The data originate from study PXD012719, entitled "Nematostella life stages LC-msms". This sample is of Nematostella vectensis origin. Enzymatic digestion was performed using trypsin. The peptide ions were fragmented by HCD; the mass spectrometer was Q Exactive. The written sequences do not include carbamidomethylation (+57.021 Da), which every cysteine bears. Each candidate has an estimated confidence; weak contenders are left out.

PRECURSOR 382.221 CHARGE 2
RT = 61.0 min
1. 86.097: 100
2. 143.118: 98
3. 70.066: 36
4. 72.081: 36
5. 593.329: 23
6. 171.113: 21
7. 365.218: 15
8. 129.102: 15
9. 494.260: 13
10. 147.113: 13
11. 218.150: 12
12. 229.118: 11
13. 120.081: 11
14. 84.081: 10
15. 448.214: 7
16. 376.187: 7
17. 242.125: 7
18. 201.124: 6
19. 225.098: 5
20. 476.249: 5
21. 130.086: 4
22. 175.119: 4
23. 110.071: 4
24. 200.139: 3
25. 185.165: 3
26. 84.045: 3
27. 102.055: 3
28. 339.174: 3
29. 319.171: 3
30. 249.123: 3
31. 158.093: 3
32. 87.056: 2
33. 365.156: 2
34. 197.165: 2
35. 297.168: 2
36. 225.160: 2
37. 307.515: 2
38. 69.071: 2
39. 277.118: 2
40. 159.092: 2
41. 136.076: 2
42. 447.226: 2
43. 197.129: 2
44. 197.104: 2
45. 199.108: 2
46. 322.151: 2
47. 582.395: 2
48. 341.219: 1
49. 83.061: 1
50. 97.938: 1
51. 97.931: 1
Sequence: GLVEFAK
Chance of being right: 0.98
Runners-up: none close
Formula: C36H58N8O10
Calculated mass: 762.4276 Da
Cleavages seen: 5 of 6
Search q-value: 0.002
Source protein: Bifunctional purine biosynthesis protein ATIC (NEMVEDRAFT_v1g170139, A7SFU6)
Position in protein: 19-25
Protein's organism: Nematostella vectensis
Precursor neutral mass: 762.427 Da
Order not shown by the fragments: G1-L2
Peaks accounted for:
V immonium	72.081
E-H2O immonium	84.045
K-NH3 immonium	84.081
L/I immonium	86.097
E immonium	102.055
F immonium	120.081
y1-H2O	129.102
y1-NH3	130.086
a2	143.118
y1	147.113
b2	171.113
y2-H2O	200.139
y2-NH3	201.124
y2	218.150
int VE	229.118
int EF-CO	249.123
int EF	277.118
y5(2+)	297.168
y3	365.218
int VEF	376.187
int VEFA	447.226
y4-H2O	476.249
y4	494.260
y5	593.329